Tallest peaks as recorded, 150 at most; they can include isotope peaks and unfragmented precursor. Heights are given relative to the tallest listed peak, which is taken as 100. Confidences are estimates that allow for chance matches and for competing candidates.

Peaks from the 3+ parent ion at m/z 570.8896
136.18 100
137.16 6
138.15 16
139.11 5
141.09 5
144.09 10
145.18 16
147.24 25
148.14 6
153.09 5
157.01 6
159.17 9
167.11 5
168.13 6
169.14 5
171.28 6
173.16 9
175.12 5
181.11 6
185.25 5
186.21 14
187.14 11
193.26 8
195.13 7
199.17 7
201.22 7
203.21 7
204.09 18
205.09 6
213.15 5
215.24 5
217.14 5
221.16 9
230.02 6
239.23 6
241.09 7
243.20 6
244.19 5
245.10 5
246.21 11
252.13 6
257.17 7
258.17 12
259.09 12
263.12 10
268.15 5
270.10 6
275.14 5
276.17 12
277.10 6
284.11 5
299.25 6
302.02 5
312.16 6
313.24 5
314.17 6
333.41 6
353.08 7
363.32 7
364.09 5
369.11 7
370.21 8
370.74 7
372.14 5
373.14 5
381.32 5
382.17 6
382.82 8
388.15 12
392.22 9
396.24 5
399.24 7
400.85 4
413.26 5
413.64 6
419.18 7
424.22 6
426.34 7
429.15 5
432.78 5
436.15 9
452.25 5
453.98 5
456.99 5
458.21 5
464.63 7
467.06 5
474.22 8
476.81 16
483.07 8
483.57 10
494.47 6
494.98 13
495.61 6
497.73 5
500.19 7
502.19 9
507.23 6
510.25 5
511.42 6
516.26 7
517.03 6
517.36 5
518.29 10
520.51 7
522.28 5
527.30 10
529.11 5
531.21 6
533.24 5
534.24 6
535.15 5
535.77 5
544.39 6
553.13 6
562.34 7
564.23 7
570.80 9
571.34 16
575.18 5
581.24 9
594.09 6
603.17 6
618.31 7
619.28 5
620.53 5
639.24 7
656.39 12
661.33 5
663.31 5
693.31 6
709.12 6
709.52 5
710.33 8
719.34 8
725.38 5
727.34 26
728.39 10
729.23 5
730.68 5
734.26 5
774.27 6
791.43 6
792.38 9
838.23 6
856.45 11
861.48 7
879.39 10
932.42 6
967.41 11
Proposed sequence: YGDM(+15.99)DEQEAENHEK (confidence 0.99)
Modifications: oxidation on M4
Molecular formula: C68H99N19O31S
Monoisotopic mass: 1709.6475 Da
Source protein: Reticulocalbin-3 (411647, A0A7M7R8D8)
Residues: 137-150
Protein's organism: Apis mellifera
Observed mass: 1709.647 Da
Specificity: one end was not made by the enzyme
Order not fixed by the main ion series: Y1-G2, D3-Q7, E8-A9
Ion assignments: y1 +K = 147.24, y2 +E = 276.17, y3 +H = 413.26, y4 +N = 527.30, y5 +E = 656.39, y7 +EA = 856.45, b2 +YG = 221.16, y2-18 = 258.17, a2 = 193.26, y6 or b6 = 727.34, imm. Y = 136.18

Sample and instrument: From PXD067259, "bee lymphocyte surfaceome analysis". The sample was obtained from Apis mellifera. Sample conditions: material: hemocytes; extract: cell-surface tryptic shaving peptides. Proteins were subjected to digestion with trypsin. Fragmentation: HCD; instrument: Orbitrap Exploris 240. Fragment masses are of low resolution, good to about 0.5 m/z.